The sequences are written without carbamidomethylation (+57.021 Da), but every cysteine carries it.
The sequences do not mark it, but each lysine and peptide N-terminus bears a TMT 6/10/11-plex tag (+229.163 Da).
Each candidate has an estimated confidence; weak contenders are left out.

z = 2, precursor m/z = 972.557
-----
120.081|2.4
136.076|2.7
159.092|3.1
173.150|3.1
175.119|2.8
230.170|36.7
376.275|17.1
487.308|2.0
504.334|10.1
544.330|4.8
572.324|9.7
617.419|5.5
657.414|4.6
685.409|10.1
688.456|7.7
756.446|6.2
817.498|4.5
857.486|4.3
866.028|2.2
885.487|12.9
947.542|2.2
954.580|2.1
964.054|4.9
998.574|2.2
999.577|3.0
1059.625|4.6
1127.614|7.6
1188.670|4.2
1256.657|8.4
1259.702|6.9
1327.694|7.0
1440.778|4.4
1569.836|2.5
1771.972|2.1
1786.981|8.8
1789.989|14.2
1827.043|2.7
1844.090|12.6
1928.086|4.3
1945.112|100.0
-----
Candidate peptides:
- QQRENIQQVSQK (prob. 90%)
PTMs: only the fixed ones | Formula: C76[13C]8H144N24[15N]2O26 | Theoretical neutral mass: 1943.0954 Da | Bonds covered: 4 of 11 | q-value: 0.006 | Source protein: Oxidation resistance protein 1 (OXR1, Q8N573) | Organism: Homo sapiens
Fragment assignments: whole tag = 230.170 | y1+ = 376.275 | y2-NH3+ = 487.308 | y2+ = 504.334 | b5+ = 885.487 | parent-NH3++ = 964.054 | b6+ = 998.574 | y7+ = 1059.625 | b10+ = 1440.778 | y11-NH3+ = 1569.836

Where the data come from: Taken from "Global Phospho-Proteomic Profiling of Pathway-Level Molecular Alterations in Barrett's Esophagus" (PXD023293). organism=Homo sapiens. Conditions of this sample: material: esophageal biopsy; multiplexed: Barrett's esophagus, paired adjacent normal and non-Barrett's control biopsies. Peptides were produced with trypsin as the protease. Spectrometer: Q Exactive HF-X. Fragments with a clear isotope pattern were recalculated as singly charged ions.